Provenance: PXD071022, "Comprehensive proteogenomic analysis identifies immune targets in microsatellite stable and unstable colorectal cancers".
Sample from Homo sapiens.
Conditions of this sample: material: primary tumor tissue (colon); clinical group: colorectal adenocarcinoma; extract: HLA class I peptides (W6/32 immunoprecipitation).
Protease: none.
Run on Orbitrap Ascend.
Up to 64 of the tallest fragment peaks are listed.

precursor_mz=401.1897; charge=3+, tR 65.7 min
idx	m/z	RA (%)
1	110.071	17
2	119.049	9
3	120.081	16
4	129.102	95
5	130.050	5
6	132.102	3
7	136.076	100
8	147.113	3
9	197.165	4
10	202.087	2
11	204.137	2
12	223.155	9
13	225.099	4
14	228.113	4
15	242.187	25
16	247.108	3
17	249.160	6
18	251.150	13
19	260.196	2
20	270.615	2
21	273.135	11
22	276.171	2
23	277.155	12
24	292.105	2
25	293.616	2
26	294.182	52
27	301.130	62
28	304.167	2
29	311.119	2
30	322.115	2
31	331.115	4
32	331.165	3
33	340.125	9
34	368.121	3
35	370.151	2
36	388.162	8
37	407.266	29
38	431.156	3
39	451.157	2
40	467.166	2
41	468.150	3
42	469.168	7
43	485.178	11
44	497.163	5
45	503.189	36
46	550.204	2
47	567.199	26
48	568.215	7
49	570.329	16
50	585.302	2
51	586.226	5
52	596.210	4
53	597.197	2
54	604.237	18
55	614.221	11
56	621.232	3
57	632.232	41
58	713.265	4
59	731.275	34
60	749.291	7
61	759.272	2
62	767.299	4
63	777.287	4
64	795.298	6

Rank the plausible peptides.
YHSDEYIKF - secure, 98%

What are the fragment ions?
136.08 (imm. Y); 301.13 (b_2); 294.18 (y_2); 632.23 (b_5); 503.19 (b_4); 407.27 (y_3); 242.19 (internal IK); 604.24 (a_5); 110.07 (imm. H); 570.33 (y_4); 120.08 (imm. F); 277.16 (y_2-NH3); 614.22 (b_5-H2O); 485.18 (b_4-H2O); 273.14 (a_2); 340.13 (internal HSD); 388.16 (b_3); 469.17 (internal HSDE); 795.30 (b_6); 225.10 (internal HS); 777.29 (b_6-H2O); 767.30 (a_6); 204.14 (y_3++); 322.12 (internal HSD-H2O); 276.17 (y_2-H2O); 370.15 (b_3-H2O)

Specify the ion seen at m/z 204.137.
The peak at m/z 204.137 comes from y_3++, that is, the last 3 residues (IKF), charge 2+.

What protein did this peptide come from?
Histone deacetylase 2 (HDAC2, Q92769), residues 68 to 76.